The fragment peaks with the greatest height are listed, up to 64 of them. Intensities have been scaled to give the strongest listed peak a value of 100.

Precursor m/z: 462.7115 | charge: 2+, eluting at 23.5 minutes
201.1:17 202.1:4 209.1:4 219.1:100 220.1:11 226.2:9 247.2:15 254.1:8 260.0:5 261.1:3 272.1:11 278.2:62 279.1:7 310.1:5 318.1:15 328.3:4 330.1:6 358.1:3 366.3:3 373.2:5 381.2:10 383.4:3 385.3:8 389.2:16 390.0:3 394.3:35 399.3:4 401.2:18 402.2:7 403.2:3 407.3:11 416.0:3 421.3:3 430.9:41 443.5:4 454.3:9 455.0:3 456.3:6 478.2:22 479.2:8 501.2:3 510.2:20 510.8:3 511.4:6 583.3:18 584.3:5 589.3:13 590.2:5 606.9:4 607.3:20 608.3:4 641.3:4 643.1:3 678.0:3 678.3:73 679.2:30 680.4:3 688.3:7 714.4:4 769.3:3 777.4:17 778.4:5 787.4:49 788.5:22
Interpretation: M(ox)VAEAEMK (prob. 0.99)
Elemental formula: C37H65N9O14S2
Precursor mass error: -0.9 ppm
Explained intensity: 49%
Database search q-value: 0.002
Taxon: Arabidopsis thaliana
Cleavage: one end was not made by the enzyme
Fragment matches: a2 = 219.1, b2 = 247.2, y2 = 278.2, b3 = 318.1, y3-H2O or y7 2+ = 389.2, y3 = 407.3, y4 = 478.2, y4 M+1 = 479.2, y5-H2O = 589.3, y5 = 607.3, y5 M+1 = 608.3, y6 = 678.3, y6 M+1 = 679.2, y7 = 777.4

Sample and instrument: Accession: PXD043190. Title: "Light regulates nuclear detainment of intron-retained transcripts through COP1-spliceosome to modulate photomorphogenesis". Sample origin: Arabidopsis thaliana. Sample conditions: genotype: DCS6 overexpression (YFP tag); treatment: immunoprecipitation bait DCS6 (YFP tag). Digestion of the proteins employed trypsin. Mass spectrometer: Orbitrap Fusion. Fragmentation method: HCD. Fragment tolerance: 0.5 m/z.